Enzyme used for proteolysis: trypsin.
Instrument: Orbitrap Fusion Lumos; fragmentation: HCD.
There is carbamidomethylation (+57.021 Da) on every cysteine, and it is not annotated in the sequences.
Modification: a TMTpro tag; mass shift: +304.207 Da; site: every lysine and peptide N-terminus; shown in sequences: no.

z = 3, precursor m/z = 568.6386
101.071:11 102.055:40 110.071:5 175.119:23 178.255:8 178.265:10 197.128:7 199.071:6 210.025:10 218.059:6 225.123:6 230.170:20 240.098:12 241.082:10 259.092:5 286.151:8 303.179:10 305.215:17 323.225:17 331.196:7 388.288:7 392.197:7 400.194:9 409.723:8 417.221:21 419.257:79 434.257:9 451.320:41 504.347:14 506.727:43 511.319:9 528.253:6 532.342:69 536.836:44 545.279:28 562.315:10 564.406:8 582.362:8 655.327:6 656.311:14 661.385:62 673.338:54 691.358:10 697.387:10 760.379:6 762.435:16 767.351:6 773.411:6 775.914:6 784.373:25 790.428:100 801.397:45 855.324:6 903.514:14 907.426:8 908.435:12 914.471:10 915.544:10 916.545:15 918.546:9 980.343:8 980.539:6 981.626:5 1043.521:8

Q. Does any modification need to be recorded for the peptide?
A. No reportable modification.

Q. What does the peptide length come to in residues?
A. 11 amino acid residues.

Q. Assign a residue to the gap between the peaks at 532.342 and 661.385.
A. Gap: 129.043 | Match: glutamate (E) | Residue mass: 129.043

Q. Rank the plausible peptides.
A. NIEELQQQNQR [0.99]

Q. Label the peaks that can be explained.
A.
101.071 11 imm(Q)
102.055 40 imm(E)
110.071 5 ?
175.119 23 y1
178.255 8 ?
178.265 10 ?
197.128 7 ?
199.071 6 ?
210.025 10 ?
218.059 6 ?
225.123 6 ?
230.170 20 ?
240.098 12 ?
241.082 10 internal EE-H2O
259.092 5 internal EE
286.151 8 y2-NH3
303.179 10 y2
305.215 17 tag ion
323.225 17 ?
331.196 7 ?
388.288 7 ?
392.197 7 ?
400.194 9 y3-NH3
409.723 8 ?
417.221 21 y3
419.257 79 b1
434.257 9 ?
451.320 41 ?
504.347 14 a2
506.727 43 ?
511.319 9 ?
528.253 6 y4-NH3
532.342 69 b2
536.836 44 ?
545.279 28 y4
562.315 10 ?
564.406 8 ?
582.362 8 ?
655.327 6 ?
656.311 14 y5-NH3
661.385 62 b3
673.338 54 y5
691.358 10 ?
697.387 10 ?
760.379 6 ?
762.435 16 a4
767.351 6 ?
773.411 6 ?
775.914 6 ?
784.373 25 y6-NH3
790.428 100 b4
801.397 45 y6
855.324 6 ?
903.514 14 b5
907.426 8 ?
908.435 12 ?
914.471 10 ?
915.544 10 ?
916.545 15 ?
918.546 9 ?
980.343 8 ?
980.539 6 ?
981.626 5 ?
1043.521 8 y8

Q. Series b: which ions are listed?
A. b1, b2, b3, b4 and b5.

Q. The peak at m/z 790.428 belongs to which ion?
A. m/z 790.428 is due to b4, that is, the first 4 residues (NIEE), charge 1+.